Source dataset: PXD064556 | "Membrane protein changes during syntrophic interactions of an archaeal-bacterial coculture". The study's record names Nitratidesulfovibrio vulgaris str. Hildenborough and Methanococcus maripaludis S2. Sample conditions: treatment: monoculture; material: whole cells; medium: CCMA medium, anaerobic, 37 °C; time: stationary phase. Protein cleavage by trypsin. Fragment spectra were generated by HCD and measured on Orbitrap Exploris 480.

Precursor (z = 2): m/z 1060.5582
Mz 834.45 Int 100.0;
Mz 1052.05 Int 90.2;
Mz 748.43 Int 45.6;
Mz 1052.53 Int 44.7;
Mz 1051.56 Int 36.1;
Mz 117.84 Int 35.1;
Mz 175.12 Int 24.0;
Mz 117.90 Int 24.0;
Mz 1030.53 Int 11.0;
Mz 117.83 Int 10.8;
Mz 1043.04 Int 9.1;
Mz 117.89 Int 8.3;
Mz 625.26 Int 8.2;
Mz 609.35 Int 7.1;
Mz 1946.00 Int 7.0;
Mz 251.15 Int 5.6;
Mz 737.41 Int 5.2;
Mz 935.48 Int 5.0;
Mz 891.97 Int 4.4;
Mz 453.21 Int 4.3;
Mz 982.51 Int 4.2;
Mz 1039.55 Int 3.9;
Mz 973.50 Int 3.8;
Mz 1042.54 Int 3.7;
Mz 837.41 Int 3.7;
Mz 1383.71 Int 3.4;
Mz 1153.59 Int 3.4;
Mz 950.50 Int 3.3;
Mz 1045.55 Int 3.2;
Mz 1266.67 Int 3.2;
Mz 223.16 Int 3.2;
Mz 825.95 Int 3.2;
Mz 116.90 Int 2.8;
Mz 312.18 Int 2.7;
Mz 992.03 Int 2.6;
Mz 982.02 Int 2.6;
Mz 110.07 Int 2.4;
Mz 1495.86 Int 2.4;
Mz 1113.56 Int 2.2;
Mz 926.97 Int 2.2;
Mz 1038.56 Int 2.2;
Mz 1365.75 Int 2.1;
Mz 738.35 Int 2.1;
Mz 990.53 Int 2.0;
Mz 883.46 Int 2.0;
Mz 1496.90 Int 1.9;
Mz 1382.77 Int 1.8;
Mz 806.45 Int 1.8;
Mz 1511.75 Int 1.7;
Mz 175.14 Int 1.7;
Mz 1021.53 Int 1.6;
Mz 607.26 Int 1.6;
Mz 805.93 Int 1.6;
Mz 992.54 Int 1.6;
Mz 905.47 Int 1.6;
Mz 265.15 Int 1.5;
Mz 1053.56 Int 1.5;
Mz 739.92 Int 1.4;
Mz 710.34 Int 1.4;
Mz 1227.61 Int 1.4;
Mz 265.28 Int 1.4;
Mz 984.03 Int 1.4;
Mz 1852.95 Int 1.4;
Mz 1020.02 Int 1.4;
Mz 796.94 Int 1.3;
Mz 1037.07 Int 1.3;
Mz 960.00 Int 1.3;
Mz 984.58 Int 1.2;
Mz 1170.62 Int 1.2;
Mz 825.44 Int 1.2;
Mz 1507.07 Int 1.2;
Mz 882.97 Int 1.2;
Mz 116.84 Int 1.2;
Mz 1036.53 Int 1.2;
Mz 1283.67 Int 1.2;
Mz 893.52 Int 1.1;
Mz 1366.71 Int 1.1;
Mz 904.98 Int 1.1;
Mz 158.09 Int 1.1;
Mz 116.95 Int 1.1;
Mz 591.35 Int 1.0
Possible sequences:
1) HLSDGDIVLYNRQPSLHR | secure
PTMs: none; Precursor mass error: +4.5 ppm; Share of listed intensity explained: 68%; Backbone bonds with an ion: 15 of 17; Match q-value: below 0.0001; Protein match: DNA-directed RNA polymerase subunit Rpo1N (rpoA1, Q6LXI8); Species: Methanococcus maripaludis; Precursor neutral mass: 2119.102 Da
Peak assignments: 110.07 -> imm. H, 158.09 -> y1-17, 175.12 -> y1, 223.16 -> a2, 251.15 -> b2, 312.18 -> y2, 453.21 -> b4, 591.35 -> y5-18, 607.26 -> b6-18, 609.35 -> y5, 625.26 -> b6, 737.41 -> y6, 738.35 -> b7, 739.92 -> y12-17^2, 748.43 -> y12^2, 796.94 -> y13-18^2, 805.93 -> y13^2, 825.44 -> y14-18^2, 825.95 -> y14-17^2, 834.45 -> y14^2, 837.41 -> b8, 882.97 -> y15-18^2, 883.46 -> y15-17^2, 891.97 -> y15^2, 904.98 -> b16^2, 926.97 -> y16-17^2, 935.48 -> y16^2, 950.50 -> b9, 973.50 -> b17^2, 990.53 -> y8-17, 992.03 -> y17^2, 1051.56 -> parent-18^2, 1052.05 -> parent-17^2, 1113.56 -> b10, 1153.59 -> y9-17, 1170.62 -> y9, 1227.61 -> b11, 1266.67 -> y10-17, 1365.75 -> y11-17, 1382.77 -> y11, 1383.71 -> b12, 1495.86 -> y12, 1511.75 -> b13, 1852.95 -> y16-17, 1946.00 -> b17